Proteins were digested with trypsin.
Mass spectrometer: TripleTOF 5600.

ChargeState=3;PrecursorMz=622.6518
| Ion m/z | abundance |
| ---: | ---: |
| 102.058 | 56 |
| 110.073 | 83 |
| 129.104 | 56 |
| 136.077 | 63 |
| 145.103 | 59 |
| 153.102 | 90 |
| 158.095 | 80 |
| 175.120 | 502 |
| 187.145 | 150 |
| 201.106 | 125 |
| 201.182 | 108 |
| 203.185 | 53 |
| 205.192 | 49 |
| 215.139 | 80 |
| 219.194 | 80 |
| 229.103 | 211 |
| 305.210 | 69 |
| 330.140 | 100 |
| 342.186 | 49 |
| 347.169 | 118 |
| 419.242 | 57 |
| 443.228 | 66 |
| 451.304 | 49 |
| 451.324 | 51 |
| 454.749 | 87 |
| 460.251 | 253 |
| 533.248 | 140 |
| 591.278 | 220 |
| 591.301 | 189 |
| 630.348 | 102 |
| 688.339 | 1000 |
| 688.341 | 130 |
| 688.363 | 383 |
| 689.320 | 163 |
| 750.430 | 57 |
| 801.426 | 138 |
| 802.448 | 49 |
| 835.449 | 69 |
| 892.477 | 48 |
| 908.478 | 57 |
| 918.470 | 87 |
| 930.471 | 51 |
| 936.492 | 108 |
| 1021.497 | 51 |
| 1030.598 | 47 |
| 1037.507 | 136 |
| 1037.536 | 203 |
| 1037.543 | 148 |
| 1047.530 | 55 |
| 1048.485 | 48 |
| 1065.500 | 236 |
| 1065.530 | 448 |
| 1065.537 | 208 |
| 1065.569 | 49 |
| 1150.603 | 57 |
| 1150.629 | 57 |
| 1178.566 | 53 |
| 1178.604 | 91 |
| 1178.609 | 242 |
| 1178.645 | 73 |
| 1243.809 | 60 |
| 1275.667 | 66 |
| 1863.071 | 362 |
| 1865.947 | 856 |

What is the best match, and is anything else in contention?
(itraq8)-REGMGTELPMIGDR
Reliability: confident

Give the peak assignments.
158.095 y1-NH3; 175.120 y1; 305.210 cleaved tag; 330.140 y3-NH3; 342.186 internal-LPM; 347.169 y3; 443.228 y4-NH3; 460.251 y4; 591.301 y5; 630.348 b3-NH3; 688.341 y6; 801.426 y7; 835.449 b5; 918.470 b6-H2O; 930.471 y8; 936.492 b6; 1037.536 a7; 1047.530 b7-H2O; 1048.485 b7-NH3; 1065.530 b7; 1178.609 b8; 1275.667 b9; 1865.947 precursor

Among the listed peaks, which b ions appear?
b5, b6, b7, b8 and b9.